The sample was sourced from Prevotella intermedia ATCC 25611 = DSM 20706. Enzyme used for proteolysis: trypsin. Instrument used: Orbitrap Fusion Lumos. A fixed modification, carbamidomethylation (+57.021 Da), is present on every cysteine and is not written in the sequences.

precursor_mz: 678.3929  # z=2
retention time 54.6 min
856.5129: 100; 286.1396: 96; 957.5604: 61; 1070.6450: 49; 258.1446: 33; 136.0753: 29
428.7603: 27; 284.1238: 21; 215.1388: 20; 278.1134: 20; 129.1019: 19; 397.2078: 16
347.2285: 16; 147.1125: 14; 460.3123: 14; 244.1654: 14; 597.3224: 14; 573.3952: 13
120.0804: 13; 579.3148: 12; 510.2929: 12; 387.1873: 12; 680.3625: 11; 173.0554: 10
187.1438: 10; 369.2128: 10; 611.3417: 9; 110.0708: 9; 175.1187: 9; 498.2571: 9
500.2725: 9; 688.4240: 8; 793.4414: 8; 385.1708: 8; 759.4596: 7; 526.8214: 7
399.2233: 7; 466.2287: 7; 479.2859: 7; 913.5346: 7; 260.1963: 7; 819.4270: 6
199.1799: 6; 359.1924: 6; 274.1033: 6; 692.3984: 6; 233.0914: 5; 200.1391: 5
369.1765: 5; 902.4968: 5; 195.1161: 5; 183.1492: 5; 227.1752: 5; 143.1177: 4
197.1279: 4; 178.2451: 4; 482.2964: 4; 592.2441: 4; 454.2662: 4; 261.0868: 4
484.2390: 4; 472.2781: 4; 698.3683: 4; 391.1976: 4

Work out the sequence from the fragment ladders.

At charge 2+, a precursor m/z of 678.3929 gives a neutral mass of 1354.771 Da.

Stepping through the y ions from the C-terminus, beginning from water plus a proton (19.018):
y1 147.1125: +128.0947 = K
y2 260.1963: +113.0838 = L/I
y3 347.2285: +87.0322 = S
y4 460.3123: +113.0838 = L/I
y5 573.3952: +113.0829 = L/I
y6 688.4240: +115.0288 = D
y7 759.4596: +71.0356 = A
y8 856.5129: +97.0533 = P
y9 957.5604: +101.0475 = T
y10 1070.6450: +113.0846 = L/I
End of the y ladder to MH+: 285.13 = a mass that would fit E + R, or V + W

Starting from a proton (1.007), the b series reads from the N-terminus:
b2 173.0554: +172.0481 = a mass that would fit D + G
b3 286.1396: +113.0842 = L/I
b4 399.2233: +113.0837 = L/I
b5 500.2725: +101.0492 = T
b6 597.3224: +97.0499 = P

Combined: <gap 172.0481>LLTPADLLSLK. These steps give only the mass of each gap. L stands for leucine or isoleucine, which have the same mass.

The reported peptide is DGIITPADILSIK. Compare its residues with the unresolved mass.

DG weighs 172.048, for the gap of 172.0481.
The whole peptide comes to 1354.771 Da, against 1354.771 measured.

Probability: 99%
Peaks accounted for:
y1: 147.1125
y2: 260.1963
y3: 347.2285
y4: 460.3123
y5: 573.3952
y6: 688.4240
y7: 759.4596
y8: 856.5129
y8++: 428.7603
y9: 957.5604
y9++: 479.2859
y10: 1070.6450
b2: 173.0554
b3: 286.1396
b4: 399.2233
b5: 500.2725
b6: 597.3224
y1-H2O: 129.1019
y10-H2O++: 526.8214
b6-H2O: 579.3148
a3: 258.1446
a5: 472.2781
int. IT-CO: 187.1438
int. IT-H2O: 197.1279
int. II-CO: 199.1799
int. IT: 215.1388
int. II: 227.1752
int. PAD: 284.1238
int. TPAD: 385.1708
int. PADI: 397.2078
int. PADIL: 510.2929